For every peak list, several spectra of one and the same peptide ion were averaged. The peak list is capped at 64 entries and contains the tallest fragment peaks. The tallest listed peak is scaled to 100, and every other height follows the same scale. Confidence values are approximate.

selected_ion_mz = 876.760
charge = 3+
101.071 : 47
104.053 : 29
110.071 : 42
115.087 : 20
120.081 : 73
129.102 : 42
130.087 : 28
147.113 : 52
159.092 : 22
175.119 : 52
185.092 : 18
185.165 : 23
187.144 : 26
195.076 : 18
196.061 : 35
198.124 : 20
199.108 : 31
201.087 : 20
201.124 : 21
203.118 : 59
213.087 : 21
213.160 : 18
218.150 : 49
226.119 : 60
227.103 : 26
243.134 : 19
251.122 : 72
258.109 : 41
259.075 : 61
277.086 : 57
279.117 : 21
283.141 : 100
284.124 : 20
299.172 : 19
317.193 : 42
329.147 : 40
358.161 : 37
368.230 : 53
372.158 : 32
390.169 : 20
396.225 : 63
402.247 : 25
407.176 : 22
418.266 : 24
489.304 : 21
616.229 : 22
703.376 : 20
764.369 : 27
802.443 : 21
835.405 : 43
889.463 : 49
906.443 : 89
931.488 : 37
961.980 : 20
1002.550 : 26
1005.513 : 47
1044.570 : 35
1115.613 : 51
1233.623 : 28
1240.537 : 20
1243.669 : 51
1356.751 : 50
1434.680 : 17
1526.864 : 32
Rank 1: FMQEAVPEGTGAMAAIIGLDDASIAK with a sodium ion in place of a proton (+21.982 Da) (unlocalised)
Est. probability: 90%
Runners-up: none
From protein: Malonyl CoA-acyl carrier protein transacylase (fabD, P0AAI9)
Interpreted peaks: 147.113 [y1] | 218.150 [y2] | 418.266 [y4] | 489.304 [y5] | 889.463 [y9] | 1002.550 [y10] | 961.980 [y20++] | 279.117 [b2] | 407.176 [b3] | 1240.537 [b12] | 129.102 [y1-H2O] | 130.087 [y1-NH3] | 201.124 [y2-NH3] | 251.122 [a2] | 329.147 [QEA internal] | 101.071 [imm. Q] | 104.053 [imm. M] | 120.081 [imm. F]

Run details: Sample source (organism): Escherichia coli. MS/MS fragmentation: HCD.